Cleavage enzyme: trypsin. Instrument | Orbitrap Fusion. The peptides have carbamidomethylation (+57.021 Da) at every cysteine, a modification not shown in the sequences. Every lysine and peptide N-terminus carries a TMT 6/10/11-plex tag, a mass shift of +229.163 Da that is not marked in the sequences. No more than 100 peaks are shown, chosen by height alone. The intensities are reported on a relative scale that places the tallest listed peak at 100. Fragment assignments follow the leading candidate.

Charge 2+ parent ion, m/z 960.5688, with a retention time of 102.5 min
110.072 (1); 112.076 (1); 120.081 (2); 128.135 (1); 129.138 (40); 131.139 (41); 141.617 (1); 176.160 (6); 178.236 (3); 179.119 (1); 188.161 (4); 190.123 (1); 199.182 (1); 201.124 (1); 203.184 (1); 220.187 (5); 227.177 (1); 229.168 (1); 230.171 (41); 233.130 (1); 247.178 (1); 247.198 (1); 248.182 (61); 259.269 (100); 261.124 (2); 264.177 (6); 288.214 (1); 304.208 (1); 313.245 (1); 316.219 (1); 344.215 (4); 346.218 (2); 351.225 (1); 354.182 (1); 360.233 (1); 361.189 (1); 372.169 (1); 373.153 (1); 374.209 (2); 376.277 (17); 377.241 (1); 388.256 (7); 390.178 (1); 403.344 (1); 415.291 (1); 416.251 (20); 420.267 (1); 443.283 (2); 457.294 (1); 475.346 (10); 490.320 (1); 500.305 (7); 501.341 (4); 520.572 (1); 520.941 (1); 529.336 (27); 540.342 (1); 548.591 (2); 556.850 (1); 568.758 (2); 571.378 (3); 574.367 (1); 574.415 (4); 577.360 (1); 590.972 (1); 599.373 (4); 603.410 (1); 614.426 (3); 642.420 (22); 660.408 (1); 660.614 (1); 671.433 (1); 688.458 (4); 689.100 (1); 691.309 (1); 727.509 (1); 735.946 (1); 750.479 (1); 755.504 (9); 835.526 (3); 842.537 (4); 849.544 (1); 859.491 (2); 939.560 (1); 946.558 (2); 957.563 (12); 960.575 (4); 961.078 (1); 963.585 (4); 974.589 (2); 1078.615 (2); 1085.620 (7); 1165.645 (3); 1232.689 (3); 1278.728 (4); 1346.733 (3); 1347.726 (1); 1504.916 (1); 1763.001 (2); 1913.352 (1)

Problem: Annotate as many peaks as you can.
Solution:
376.277 → y1 +K
475.346 → y2 +V
574.415 → y3 +V
688.458 → y4 +N
835.526 → y5 +F
963.585 → y6 +Q
1078.615 → y7 +D
1165.645 → y8 +S
1278.728 → y9 +L
416.251 → b1 +W
529.336 → b2 +L
642.420 → b3 +L
755.504 → b4 +L
842.537 → b5 +S
957.563 → b6 +D
1085.620 → b7 +Q
1232.689 → b8 +F
1346.733 → b9 +N
671.433 → y4-NH3
946.558 → y6-NH3
939.560 → b6-H2O
388.256 → a1
501.341 → a2
614.426 → a3
727.509 → a4
960.575 → p 2+
361.189 → internal FNV
390.178 → internal QFN
120.081 → Imm-F
230.171 → tag ion
128.135 → reporter
129.138 → reporter
131.139 → reporter
961.078 → p 2+ 13C
1347.726 → b9 13C

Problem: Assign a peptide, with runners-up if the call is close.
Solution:
1. WLLLSDQFNVVK 0.99

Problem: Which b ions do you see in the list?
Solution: b1, b2, b3, b4, b5, b6, b7, b8 and b9.